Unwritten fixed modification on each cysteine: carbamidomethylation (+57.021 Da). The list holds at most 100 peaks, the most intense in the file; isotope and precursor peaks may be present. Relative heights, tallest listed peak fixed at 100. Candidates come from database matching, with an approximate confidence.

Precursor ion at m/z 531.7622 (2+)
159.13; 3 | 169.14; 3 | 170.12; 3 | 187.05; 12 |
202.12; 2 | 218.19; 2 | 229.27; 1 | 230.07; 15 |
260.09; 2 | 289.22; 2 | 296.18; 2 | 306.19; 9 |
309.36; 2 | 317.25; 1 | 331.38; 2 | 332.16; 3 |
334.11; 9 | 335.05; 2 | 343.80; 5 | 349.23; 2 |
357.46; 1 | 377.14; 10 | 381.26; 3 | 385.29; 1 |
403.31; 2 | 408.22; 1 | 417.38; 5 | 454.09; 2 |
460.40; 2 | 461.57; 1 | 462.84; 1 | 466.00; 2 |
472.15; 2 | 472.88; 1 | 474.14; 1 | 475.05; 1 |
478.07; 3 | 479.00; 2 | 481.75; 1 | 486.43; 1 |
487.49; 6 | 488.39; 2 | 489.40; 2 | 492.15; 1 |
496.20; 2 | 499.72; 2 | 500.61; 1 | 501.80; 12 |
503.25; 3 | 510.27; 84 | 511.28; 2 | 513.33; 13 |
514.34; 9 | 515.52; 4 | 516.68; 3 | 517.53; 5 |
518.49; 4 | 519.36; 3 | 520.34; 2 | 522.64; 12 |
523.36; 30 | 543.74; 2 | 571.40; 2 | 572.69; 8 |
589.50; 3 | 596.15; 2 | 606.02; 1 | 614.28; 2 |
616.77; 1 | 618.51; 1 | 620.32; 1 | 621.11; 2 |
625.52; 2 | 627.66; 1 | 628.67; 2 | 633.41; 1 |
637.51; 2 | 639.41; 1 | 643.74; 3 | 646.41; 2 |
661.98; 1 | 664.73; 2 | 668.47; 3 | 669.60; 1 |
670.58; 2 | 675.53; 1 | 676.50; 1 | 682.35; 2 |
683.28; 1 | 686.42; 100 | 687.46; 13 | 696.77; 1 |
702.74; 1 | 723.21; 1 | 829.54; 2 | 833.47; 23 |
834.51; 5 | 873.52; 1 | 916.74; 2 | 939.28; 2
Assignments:
159.13  immonium W
230.07  b1
343.80  y6++
349.23  a2
377.14  b2
381.26  y3
417.38  y7++
522.64  precursor-H2O++
589.50  y5
668.47  y6-H2O
669.60  y6-H2O M+1
686.42  y6
687.46  y6 M+1
829.54  b6
833.47  y7
834.51  y7 M+1
What it could be:
1. (+43.01)-WFPAHFSK (prob. 0.90)
Modifications: carbamylation on the N-terminus
Elemental formula: C53H67N13O11
Monoisotopic mass: 1061.5083 Da
Error: +1.5 ppm
Backbone bonds with an ion: 5 of 7
Precursor neutral mass: 1061.510 Da
Order not shown by the fragments: A4-H5, S7-K8

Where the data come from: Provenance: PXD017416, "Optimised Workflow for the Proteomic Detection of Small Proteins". Species: Bacillus subtilis subsp. subtilis str. 168. Sample conditions: strain: 168 trp+; material: cells; extract: Lys-C digest; method: LTQ Orbitrap Elite, CID. How were the ions fragmented? By CID. Expect fragment mass errors of up to 0.5 m/z.